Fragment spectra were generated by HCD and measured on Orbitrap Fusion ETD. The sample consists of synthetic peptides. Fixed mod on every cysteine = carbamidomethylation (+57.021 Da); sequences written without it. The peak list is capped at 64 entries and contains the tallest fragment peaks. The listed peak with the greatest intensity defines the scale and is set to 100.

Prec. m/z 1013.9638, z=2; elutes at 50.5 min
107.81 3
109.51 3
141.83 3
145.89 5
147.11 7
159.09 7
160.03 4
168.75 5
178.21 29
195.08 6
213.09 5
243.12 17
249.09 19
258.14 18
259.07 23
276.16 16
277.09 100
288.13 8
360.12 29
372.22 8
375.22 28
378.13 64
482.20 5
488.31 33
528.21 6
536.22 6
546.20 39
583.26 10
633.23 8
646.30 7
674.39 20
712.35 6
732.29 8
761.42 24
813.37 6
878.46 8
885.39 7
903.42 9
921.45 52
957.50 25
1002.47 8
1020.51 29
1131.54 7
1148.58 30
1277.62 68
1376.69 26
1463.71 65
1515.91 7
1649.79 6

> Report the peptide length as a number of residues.
Residues: 16.

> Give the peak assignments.
147.11 = y1 | 276.16 = y2 | 375.22 = y3 | 488.31 = y4 | 674.39 = y5 | 761.42 = y6 | 921.45 = y7 | 1020.51 = y8 | 1148.58 = y9 | 1277.62 = y10 | 1376.69 = y11 | 1463.71 = y12 | 1649.79 = y13 | 277.09 = b2 | 378.13 = b3 | 258.14 = y2-H2O | 1131.54 = y9-NH3 | 213.09 = b2-CH4SO | 259.07 = b2-H2O | 360.12 = b3-H2O | 546.20 = b4-H2O | 633.23 = b5-H2O | 732.29 = b6-H2O | 249.09 = a2 | 288.13 = int TW | 159.09 = Imm-W

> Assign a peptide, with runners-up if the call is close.
* M(ox)ETWSVEQVCSWLVEK 99%

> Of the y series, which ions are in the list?
y1, y2, y3, y4, y5, y6, y7, y8, y9, y10, y11, y12 and y13.

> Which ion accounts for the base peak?
That's b2 at m/z 277.09, in other words the first 2 residues (ME), charge 1+.

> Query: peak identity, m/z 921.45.
m/z 921.45 represents y7, namely the last 7 residues (CSWLVEK), charge 1+.